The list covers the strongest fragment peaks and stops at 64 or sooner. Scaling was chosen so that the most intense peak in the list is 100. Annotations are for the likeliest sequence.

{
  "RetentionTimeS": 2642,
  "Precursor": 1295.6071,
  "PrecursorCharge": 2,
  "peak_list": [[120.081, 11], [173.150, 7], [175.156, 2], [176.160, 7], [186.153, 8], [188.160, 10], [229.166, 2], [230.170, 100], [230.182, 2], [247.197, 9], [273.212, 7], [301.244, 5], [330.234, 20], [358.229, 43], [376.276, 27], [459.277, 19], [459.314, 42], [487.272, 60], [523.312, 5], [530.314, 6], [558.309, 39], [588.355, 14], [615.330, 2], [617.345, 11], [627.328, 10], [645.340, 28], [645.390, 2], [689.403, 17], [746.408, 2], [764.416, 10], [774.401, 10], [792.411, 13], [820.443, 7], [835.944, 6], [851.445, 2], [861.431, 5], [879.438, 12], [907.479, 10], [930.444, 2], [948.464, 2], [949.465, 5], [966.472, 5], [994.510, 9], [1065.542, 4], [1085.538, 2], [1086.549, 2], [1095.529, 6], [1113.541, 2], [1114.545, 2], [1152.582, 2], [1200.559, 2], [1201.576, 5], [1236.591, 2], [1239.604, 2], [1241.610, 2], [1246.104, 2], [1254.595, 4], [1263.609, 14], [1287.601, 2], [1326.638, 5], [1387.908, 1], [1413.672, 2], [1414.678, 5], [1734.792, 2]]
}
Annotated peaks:
y1 +K[+229.1629] 376.28
y2 +M[+15.9949] 523.31
b1 +[+229.1629]-Q 358.23
b2 +E 487.27
b3 +A 558.31
b4 +S 645.34
b5 +F 792.41
b6 +S 879.44
b7 +S 966.47
b8 +F 1113.54
b10 +SS 1287.60
y2-CH4SO 459.31
y3-CH4SO 588.36
y4-CH4SO 689.40
y5-CH4SO 820.44
y6-CH4SO 907.48
y7-CH4SO 994.51
y8-CH4SO 1065.54
y9-CH4SO 1152.58
y10-CH4SO 1239.60
y11-CH4SO 1326.64
y12-CH4SO 1413.67
b4-H2O 627.33
b5-H2O 774.40
b6-H2O 861.43
b7-H2O 948.46
b8-H2O 1095.53
a1 330.23
a2 459.28
a3 530.31
a4 617.35
a5 764.42
a6 851.45
p-CH4SO++ 1263.61
immonium F 120.08
intact tag 230.17
b8 isotope 1114.55
Candidates, best first:
- [+229.1629]-QEASFSSFSSSSASSMTEM[+15.9949]K[+229.1629] (prob. 0.98)
PTMs: a TMT 6/10/11-plex tag on the N-terminus, oxidation on M19 and a TMT 6/10/11-plex tag on K20
Formula: C102[13C]8H174N24[15N]2O41S2
Theoretical neutral mass: 2589.1980 Da
Precursor mass error: +0.6 ppm
Matched intensity: 84%
Bond coverage: 11 of 19
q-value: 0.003
Source protein: Titin (Ttn, A2ASS6)
Protein positions: 35049-35068
Observed mass: 2589.200 Da

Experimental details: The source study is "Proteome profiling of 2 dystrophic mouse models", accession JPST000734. In terms of species, the sample is from Mus musculus. Sample details: strain: C57BL/6 background; material: tibialis anterior muscle; health: mixed: healthy and Duchenne muscular dystrophy models; time: 16 weeks of age; multiplexed genotypes: wild type, mdx, mdx52 (3 mice each); fraction: IEF fraction 47. The protease used was trypsin. Mass spectrometer: Q Exactive. Fragmentation method: HCD.